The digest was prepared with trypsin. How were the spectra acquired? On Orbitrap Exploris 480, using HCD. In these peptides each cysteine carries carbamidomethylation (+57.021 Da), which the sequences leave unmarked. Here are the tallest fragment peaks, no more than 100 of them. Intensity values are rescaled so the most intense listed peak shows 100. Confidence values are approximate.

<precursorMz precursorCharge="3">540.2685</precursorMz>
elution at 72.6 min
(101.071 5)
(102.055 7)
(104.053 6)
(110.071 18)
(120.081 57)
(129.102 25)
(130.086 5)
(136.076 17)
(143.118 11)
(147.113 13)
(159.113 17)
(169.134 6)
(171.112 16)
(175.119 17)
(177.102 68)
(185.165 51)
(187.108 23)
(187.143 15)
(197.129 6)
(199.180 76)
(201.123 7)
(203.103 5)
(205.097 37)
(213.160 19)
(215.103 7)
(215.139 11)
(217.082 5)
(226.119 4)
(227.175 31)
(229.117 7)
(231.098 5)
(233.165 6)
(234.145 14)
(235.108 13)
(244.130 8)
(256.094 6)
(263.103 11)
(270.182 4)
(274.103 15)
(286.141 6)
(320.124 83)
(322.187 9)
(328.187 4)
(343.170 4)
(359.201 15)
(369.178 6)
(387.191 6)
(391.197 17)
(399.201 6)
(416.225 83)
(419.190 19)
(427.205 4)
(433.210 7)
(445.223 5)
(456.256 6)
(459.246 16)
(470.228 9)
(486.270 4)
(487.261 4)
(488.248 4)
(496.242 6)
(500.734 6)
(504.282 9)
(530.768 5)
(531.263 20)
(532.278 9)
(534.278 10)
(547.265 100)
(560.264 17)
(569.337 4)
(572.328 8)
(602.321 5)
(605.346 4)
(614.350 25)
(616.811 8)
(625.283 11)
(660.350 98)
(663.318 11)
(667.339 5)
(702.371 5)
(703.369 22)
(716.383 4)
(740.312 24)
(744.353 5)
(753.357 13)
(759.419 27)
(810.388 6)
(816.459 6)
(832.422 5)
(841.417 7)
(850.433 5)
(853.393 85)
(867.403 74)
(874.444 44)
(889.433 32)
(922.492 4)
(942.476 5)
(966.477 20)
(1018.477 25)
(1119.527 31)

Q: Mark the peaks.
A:
102.055  E immonium
104.053  M immonium
110.071  H immonium
120.081  F immonium
143.118  a2
171.112  b2
175.119  y1
286.141  b3
322.187  y2
369.178  b4-H2O
387.191  b4
445.223  y7++
459.246  y3
500.734  y8-H2O++
560.264  y9++
572.328  y4
616.811  y10++
667.339  y11++
703.369  y5
744.353  y13-H2O++
753.357  y13++
832.422  y6
889.433  y7
1018.477  y8
1119.527  y9

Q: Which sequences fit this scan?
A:
- IGDTLTEGEMLHFR - 0.99
Probably mixed in: GFDVLMGPSR (2+, m/z 539.77): b2 205.097, b3 320.124, y3 359.201, y4 416.225, b4 419.190, b5 532.278, y5 547.265, y6 660.350, b6 663.318, y7 759.419, y8 874.444